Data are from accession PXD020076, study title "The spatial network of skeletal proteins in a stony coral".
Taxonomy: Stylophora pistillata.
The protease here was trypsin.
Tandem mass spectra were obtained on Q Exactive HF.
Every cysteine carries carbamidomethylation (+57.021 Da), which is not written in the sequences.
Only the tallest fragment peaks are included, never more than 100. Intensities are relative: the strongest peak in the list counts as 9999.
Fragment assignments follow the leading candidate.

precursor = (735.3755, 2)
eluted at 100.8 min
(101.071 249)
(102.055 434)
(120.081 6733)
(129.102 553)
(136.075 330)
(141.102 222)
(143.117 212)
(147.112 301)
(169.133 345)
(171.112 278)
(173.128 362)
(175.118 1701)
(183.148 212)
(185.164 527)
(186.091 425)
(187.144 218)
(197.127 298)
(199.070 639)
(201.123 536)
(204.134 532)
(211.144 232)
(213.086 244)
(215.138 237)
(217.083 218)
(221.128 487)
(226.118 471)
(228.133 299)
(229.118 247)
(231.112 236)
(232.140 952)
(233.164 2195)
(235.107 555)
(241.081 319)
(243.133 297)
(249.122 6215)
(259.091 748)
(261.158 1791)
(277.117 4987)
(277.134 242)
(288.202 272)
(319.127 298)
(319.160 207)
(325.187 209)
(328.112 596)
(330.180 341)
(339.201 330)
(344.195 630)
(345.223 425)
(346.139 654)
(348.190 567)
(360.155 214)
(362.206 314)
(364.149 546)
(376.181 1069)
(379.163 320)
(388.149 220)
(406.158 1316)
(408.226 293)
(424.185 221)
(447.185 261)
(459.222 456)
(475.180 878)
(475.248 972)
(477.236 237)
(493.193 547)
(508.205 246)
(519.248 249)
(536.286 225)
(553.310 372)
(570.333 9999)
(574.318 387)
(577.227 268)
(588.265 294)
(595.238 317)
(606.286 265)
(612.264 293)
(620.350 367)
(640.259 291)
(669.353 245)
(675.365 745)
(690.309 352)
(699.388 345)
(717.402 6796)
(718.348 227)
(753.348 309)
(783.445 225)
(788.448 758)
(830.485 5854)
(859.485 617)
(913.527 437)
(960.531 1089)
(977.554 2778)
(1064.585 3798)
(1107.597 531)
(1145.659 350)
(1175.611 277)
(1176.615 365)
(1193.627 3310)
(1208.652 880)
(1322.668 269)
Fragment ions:
ion	m/z
Imm-Q	101.071
Imm-E	102.055
Imm-F	120.081
LG-CO internal	143.117
LG internal	171.112
y1	175.118
ES-H2O internal	199.070
ES internal	217.083
PQ internal	226.118
y2	232.140
SF internal	235.107
EE-H2O internal	241.081
a2	249.122
EE internal	259.091
b2	277.117
SFL-H2O internal	330.180
PQL internal	339.201
y3	345.223
ESF-H2O internal	346.139
SFL internal	348.190
ESF internal	364.149
b3-H2O	388.149
b3	406.158
FLF internal	408.226
b4-H2O	475.180
ESFL internal	477.236
b4	493.193
y5-NH3	553.310
y5	570.333
a5	612.264
b5	640.259
y6	717.402
b6	753.348
y7	830.485
y8-NH3	960.531
y8	977.554
y9	1064.585
y10-H2O	1175.611
y10-H2O isotope	1176.615
y10	1193.627
y11	1322.668
Likeliest peptide: FEESFLFPQLGR
Confidence: 99%
Chemical formula: C70H100N16O19; Precursor error: +0.9 ppm; Bond coverage: 10 of 11; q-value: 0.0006; Protein match: Bystin (bysl, A0A2B4RFQ4); Location: 1511-1522; Neutral mass: 1468.736 Da
Likely co-fragmented peptide: IFTFTALTVVGDGK, 2+, precursor 734.91. Ions: y1 147.112, y2 204.134, b2 261.158, y3 319.160, b3 362.206, y4 376.181, y5 475.248, y6 574.318, y7 675.365, y8 788.448, y9 859.485, y11 1107.597, y12 1208.652